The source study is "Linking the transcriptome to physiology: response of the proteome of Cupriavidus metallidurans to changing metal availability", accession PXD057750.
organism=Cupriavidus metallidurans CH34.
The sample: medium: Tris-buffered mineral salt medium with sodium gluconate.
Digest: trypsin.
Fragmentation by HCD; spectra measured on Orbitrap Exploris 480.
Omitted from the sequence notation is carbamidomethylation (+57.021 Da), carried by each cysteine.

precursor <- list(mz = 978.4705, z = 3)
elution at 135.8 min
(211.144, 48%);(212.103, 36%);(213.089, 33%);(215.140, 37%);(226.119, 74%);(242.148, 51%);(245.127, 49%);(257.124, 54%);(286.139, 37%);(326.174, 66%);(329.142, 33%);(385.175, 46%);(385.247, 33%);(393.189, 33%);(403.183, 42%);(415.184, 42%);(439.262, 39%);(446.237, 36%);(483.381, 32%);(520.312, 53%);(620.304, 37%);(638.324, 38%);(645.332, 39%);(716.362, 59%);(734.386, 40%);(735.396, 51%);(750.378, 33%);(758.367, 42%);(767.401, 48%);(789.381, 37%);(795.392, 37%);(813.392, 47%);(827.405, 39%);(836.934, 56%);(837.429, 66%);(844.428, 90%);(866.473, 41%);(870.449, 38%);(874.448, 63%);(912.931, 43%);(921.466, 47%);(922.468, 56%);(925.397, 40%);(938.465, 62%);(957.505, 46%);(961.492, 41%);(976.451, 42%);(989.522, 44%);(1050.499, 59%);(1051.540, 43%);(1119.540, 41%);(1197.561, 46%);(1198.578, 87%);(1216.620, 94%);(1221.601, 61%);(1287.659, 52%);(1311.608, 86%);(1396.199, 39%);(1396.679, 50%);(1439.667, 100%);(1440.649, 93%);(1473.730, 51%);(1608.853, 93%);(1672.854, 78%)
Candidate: GVEEIDEQAGTMTVWAGTTLQAAQEAAR
Match probability: 0.90
Modifications: none; Calculated monoisotopic mass: 2932.3873 Da; Matched intensity: 20%; Cleavages seen: 11 of 27; Organism: Cupriavidus metallidurans; Neutral mass: 2932.390 Da; Order not fixed by the main ion series: G1-E3, I5-M12, T13-V14, G17-T19, A23-Q24, E25-R28
Annotated peaks:
* 446.237 = y4
* 645.332 = y6
* 716.362 = y7
* 844.428 = y8
* 957.505 = y9
* 1216.620 = y12
* 1287.659 = y13
* 1473.730 = y14
* 837.429 = y16++
* 286.139 = b3
* 415.184 = b4
* 827.405 = y8-NH3
Likely co-fragmented peptide: SDVTLQNFEADVIEMSR (2+), giving y3 393.189, b4 403.183, y6 734.386, b7 758.367